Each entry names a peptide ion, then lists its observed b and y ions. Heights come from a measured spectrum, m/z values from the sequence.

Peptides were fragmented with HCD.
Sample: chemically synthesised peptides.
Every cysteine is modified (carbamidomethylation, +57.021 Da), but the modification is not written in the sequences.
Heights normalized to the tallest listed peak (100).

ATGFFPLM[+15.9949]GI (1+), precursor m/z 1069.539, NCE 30
230.114 2.0 "b3+"
336.159 32.0 "y3+"
377.182 7.0 "b4+"
449.243 7.0 "y4+"
524.250 5.0 "b5+"
546.296 100.0 "y5+"
621.303 3.0 "b6+"
693.364 15.0 "y6+"
734.387 3.0 "b7+"

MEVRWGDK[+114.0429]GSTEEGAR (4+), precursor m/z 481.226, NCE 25
152.092 1.0 "y3++"
175.119 14.0 "y1+"
246.156 5.0 "y2+"
261.090 39.0 "b2+"
281.135 2.0 "y5++"
303.178 72.0 "y3+"
331.659 7.0 "y6++"
351.673 2.0 "b5++"
360.159 3.0 "b3+"
375.175 2.0 "y7++"
432.220 100.0 "y4+"
469.548 4.0 "y12+++"
497.561 7.0 "b12+++"
516.260 9.0 "b4+"
521.582 8.0 "y13+++"
524.755 16.0 "y9++"
554.605 67.0 "y14+++"
558.766 5.0 "b8++"
561.263 48.0 "y5+"
582.268 6.0 "y10++"
587.277 5.0 "b9++"
597.619 94.0 "y15+++"
610.779 4.0 "y11++"
630.793 6.0 "b10++"
662.310 29.0 "y6+"
681.317 8.0 "b11++"
702.339 5.0 "b5+"
703.818 6.0 "y12++"
745.838 9.0 "b12++"
749.342 15.0 "y7+"
781.869 5.0 "y13++"
806.364 20.0 "y8+"
874.388 4.0 "b7+"

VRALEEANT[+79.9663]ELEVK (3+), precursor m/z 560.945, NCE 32
147.113 40.0 "y1+"
246.181 37.0 "y2+"
256.177 4.0 "b2+"
285.174 5.0 "b5++"
327.214 6.0 "b3+"
349.695 9.0 "b6++"
375.224 19.0 "y3+"
385.214 11.0 "b7++"
440.298 35.0 "b4+"
488.308 44.0 "y4+"
569.341 57.0 "b5+"
617.350 26.0 "y5+"
698.383 100.0 "b6+"
769.420 48.0 "b7+"
883.463 22.0 "b8+"

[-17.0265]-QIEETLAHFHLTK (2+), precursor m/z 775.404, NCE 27
147.113 30.0 "y1+"
225.123 19.0 "b2+"
248.160 68.0 "y2+"
354.166 31.0 "b3+"
361.245 32.0 "y3+"
483.209 26.0 "b4+"
483.780 9.0 "y8++"
498.303 32.0 "y4+"
534.303 42.0 "y9++"
584.256 39.0 "b5+"
595.285 37.0 "b10++"
598.825 32.0 "y10++"
645.372 51.0 "y5+"
651.828 23.0 "b11++"
663.346 29.0 "y11++"
697.340 12.0 "b6+"
702.351 32.0 "b12++"
768.377 10.0 "b7+"
782.431 64.0 "y6+"
853.468 100.0 "y7+"
905.436 32.0 "b8+"
966.552 50.0 "y8+"
1052.505 26.0 "b9+"
1067.600 24.0 "y9+"
1189.564 26.0 "b10+"
1196.642 24.0 "y10+"
1302.648 28.0 "b11+"

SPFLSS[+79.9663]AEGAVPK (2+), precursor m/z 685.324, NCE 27
147.113 10.0 "y1+"
185.092 18.0 "b2+"
244.166 100.0 "y2+"
332.160 50.0 "b3+"
343.234 12.0 "y3+"
414.271 3.0 "y4+"
445.245 30.0 "b4+"
471.293 11.0 "y5+"
519.747 3.0 "y10++"
532.277 7.0 "b5+"
593.281 7.0 "y11++"
641.808 16.0 "y12++"
671.372 6.0 "y7+"
838.371 11.0 "y8+"
899.355 5.0 "b8+"
925.403 33.0 "y9+"
956.376 2.0 "b9+"
1027.413 7.0 "b10+"
1038.487 21.0 "y10+"
1126.482 15.0 "b11+"
1185.555 17.0 "y11+"

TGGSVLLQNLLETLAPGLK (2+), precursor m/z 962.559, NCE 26
147.113 1.0 "y1+"
216.098 1.0 "b3+"
260.197 1.0 "y2+"
303.130 5.0 "b4+"
317.218 2.0 "y3+"
402.198 15.0 "b5+"
414.271 100.0 "y4+"
485.308 27.0 "y5+"
515.282 21.0 "b6+"
598.392 9.0 "y6+"
628.366 13.0 "b7+"
699.440 14.0 "y7+"
756.425 10.0 "b8+"
828.483 17.0 "y8+"
870.468 4.0 "b9+"
941.567 31.0 "y9+"
983.552 11.0 "b10+"
1054.651 15.0 "y10+"
1096.636 4.0 "b11+"
1168.694 40.0 "y11+"
1225.679 5.0 "b12+"
1296.752 48.0 "y12+"
1409.836 40.0 "y13+"
1510.848 7.0 "b15+"
1522.920 21.0 "y14+"